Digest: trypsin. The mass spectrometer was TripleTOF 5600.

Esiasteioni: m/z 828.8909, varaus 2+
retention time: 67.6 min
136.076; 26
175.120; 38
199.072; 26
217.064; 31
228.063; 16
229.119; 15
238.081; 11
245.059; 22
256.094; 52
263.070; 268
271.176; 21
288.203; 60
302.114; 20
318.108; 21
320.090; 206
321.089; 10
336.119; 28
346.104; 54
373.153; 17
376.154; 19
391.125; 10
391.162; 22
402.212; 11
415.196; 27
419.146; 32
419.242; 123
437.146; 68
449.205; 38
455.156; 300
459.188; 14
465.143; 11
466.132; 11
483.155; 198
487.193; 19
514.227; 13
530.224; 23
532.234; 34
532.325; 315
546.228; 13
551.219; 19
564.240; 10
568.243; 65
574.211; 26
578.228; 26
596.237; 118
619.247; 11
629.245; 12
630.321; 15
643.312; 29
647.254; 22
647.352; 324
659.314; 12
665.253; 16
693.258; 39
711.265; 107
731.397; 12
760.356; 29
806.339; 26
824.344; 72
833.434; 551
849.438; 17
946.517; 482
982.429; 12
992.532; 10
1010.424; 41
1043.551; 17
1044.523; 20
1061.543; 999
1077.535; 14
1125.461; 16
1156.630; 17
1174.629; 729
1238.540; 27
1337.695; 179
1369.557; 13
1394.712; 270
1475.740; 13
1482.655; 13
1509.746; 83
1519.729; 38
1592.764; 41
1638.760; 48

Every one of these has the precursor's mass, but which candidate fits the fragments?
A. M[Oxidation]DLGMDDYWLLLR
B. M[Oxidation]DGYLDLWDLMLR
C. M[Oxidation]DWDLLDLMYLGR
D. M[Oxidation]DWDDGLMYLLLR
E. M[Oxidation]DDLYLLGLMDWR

Answer: B
A count of matched b and y ions gives 8 for A, 23 for B, 5 for C, 7 for D and 5 for E.

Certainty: confident
Matched peaks: 175.120 y1 +R, 288.203 y2 +L, 419.242 y3 +M, 532.325 y4 +L, 647.352 y5 +D, 833.434 y6 +W, 946.517 y7 +L, 1061.543 y8 +D, 1174.629 y9 +L, 1337.695 y10 +Y, 1394.712 y11 +G, 1509.746 y12 +D, 263.070 b2 +M[Oxidation]D, 320.090 b3 +G, 483.155 b4 +Y, 596.237 b5 +L, 711.265 b6 +D, 824.344 b7 +L, 1010.424 b8 +W, 1125.461 b9 +D, 1238.540 b10 +L, 1369.557 b11 +M, 1482.655 b12 +L, 271.176 y2-NH3, 402.212 y3-NH3, 630.321 y5-NH3, 1044.523 y8-NH3, 1156.630 y9-H2O, 199.072 b2-CH4SO, 245.059 b2-H2O, 256.094 b3-CH4SO, 465.143 b4-H2O, 532.234 b5-CH4SO, 578.228 b5-H2O, 693.258 b6-H2O, 760.356 b7-CH4SO, 806.339 b7-H2O, 455.156 a4, 568.243 a5, 982.429 a8, 229.119 int(LD), 302.114 int(WD), 336.119 int(DGY), 415.196 int(DLW), 449.205 int(DGYL), 530.224 int(DLWD), 136.076 imm(Y), 321.089 b3 isotope